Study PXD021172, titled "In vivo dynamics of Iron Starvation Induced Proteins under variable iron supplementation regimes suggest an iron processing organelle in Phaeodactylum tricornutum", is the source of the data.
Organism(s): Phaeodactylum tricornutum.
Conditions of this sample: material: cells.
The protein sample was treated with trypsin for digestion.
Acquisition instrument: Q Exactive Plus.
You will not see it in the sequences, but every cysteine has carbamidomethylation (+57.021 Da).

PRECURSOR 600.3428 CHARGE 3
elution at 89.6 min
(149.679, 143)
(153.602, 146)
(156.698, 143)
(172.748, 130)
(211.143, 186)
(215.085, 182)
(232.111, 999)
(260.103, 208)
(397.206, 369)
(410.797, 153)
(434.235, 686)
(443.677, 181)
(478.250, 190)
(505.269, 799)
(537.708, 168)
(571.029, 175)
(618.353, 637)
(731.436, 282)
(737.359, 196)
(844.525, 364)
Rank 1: CVPIADSLVLLLAGTTR
Estimated probability: 0.90
Close rivals: none
Intensity explained: 71%
Backbone bonds with an ion: 6 of 16
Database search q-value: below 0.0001
Peak identities: 211.143 = internal-PI, 232.111 = a2+, 260.103 = b2+, 397.206 = internal-PIAD, 434.235 = y4+, 505.269 = y5+, 618.353 = y6+, 731.436 = y7+, 844.525 = y8+